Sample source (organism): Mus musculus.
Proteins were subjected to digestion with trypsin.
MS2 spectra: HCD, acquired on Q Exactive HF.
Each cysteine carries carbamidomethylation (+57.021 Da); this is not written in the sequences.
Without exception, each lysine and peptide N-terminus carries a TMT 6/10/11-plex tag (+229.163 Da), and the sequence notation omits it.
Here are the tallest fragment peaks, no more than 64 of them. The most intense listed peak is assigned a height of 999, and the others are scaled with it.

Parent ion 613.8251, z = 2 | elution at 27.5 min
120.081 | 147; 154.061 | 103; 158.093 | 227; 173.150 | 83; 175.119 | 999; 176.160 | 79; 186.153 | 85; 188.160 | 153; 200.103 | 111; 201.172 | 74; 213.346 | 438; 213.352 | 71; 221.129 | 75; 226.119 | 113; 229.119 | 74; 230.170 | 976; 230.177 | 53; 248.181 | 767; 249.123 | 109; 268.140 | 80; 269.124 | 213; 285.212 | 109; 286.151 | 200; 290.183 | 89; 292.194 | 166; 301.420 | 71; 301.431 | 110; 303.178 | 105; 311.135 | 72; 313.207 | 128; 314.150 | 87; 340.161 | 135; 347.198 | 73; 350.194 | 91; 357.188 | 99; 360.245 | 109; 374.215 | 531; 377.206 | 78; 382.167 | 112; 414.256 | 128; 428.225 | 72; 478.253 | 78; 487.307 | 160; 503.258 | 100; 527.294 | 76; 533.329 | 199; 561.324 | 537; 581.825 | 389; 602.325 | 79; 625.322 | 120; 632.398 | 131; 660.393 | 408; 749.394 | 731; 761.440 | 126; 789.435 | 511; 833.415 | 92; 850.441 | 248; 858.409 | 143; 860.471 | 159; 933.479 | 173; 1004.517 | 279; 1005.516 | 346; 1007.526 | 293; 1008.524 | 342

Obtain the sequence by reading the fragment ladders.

The neutral mass calculated from the precursor m/z 613.8251 and charge 2+ is 1225.636 Da.

y ions, from the C-terminus, starting at water plus a proton (19.018):
y1 175.119: +156.101 = R
y2 303.178: +128.059 = Q
y3 374.215: +71.037 = A
y4 503.258: +129.043 = E
y5 602.325: +99.067 = V
y6 749.394: +147.069 = F
y7 850.441: +101.047 = T
The gap from the last y ion to the whole peptide (MH+) is 376.20, which corresponds to M(+15.99) with the terminal +229.16

b series, N-terminal end first, starting from the mass of a proton (1.007):
b1 377.206: +376.199 = M(+15.99) with the terminal +229.16
b2 478.253: +101.047 = T
b3 625.322: +147.069 = F

The matched sequence, M[Oxidation]TFVEAQR, has a theoretical mass of 1225.633 Da.

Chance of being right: 99%
Peaks accounted for: 175.119 = y1+ | 230.170 = tag ion | 749.394 = y6+ | 561.324 = b3-CH4SO+ | 374.215 = y3+ | 789.435 = b5-CH4SO+ | 660.393 = b4-CH4SO+ | 581.825 = prec-CH4SO++ | 850.441 = y7+ | 158.093 = y1-NH3+ | 286.151 = y2-NH3+ | 860.471 = b6-CH4SO+ | 120.081 = immonium F | 414.256 = b2-CH4SO+ | 625.322 = b3+ | 303.178 = y2+ | 503.258 = y4+ | 357.188 = y3-NH3+ | 833.415 = y7-NH3+ | 602.325 = y5+ | 377.206 = b1+ | 478.253 = b2+